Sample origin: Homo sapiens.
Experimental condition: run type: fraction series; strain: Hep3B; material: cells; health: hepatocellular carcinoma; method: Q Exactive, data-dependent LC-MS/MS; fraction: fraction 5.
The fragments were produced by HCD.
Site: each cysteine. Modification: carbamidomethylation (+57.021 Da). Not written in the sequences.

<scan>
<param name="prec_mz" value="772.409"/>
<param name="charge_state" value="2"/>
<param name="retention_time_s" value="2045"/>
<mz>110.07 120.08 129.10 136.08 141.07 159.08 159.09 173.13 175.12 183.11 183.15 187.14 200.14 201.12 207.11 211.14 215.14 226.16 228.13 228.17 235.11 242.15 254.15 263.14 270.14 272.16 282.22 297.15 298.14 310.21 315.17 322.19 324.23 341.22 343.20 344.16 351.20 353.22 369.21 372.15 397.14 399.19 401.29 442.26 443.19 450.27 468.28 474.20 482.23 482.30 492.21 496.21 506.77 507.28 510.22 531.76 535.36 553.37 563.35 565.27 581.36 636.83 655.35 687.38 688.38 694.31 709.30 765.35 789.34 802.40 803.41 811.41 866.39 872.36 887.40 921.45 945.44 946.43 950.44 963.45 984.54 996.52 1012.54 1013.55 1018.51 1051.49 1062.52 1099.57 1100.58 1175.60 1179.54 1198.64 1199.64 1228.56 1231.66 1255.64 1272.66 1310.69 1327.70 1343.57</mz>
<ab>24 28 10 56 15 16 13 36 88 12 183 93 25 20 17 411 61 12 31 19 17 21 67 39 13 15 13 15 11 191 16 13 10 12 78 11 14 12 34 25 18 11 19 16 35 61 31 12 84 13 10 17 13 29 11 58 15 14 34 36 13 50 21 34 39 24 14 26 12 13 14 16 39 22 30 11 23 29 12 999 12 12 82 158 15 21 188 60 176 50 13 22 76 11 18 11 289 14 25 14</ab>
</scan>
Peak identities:
120.08 → imm F
141.07 → b2-H2O
159.08 → b2
175.12 → y1
183.15 → int. IP-CO
187.14 → int. TI-CO
211.14 → int. IP
215.14 → int. TI
254.15 → b3-H2O
270.14 → int. PTA
272.16 → b3
310.21 → int. PIV
324.23 → int. IPI
341.22 → a4
351.20 → b4-H2O
369.21 → b4
399.19 → int. PTAE
482.23 → y8++
482.30 → b5
531.76 → y9++
553.37 → a6
563.35 → b6-H2O
565.27 → y4
581.36 → b6
636.83 → y11++
694.31 → y5
765.35 → y6
866.39 → y7
945.44 → y8-H2O
946.43 → y8-NH3
963.45 → y8
1062.52 → y9
1175.60 → y10
1255.64 → y11-NH3
1272.66 → y11
Top candidate: GTIPIVPTAEFQDR
How sure: 0.99
Runners-up: none found
Modified residues: none; Elemental formula: C69H110N18O22; Organism: Homo sapiens; Residues the ladder does not order: G1-T2, F11-D13